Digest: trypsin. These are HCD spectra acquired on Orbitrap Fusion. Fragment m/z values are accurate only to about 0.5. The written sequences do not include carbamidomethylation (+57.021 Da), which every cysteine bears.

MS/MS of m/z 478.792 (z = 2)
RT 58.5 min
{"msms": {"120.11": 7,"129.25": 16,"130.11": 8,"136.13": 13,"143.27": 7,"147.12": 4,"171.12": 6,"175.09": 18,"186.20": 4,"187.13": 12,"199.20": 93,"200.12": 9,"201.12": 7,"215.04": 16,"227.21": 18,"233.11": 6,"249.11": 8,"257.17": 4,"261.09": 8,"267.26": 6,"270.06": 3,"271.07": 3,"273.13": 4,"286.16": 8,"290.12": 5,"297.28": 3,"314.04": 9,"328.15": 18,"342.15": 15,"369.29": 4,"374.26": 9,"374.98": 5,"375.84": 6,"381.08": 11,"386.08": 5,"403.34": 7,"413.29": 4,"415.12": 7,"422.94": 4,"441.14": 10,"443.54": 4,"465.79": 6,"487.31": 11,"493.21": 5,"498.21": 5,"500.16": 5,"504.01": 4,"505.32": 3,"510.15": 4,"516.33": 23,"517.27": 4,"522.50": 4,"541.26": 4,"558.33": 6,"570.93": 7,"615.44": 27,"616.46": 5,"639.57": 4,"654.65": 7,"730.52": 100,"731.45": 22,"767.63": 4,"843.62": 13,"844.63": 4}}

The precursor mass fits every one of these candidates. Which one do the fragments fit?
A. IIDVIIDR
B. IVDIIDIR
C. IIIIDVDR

A, IIDVIIDR.

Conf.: 99%
Identified fragments: {"y6": 730.52, "a2": 199.20, "y5": 615.44, "y4": 516.33, "y6 13C": 731.45, "b2": 227.21, "y1": 175.09, "b3": 342.15, "y7": 843.62, "b4": 441.14, "a3": 314.04, "y3": 403.34, "y5 13C": 616.46, "y2": 290.12, "y2-NH3": 273.13, "y4 13C": 517.27, "y7 13C": 844.63}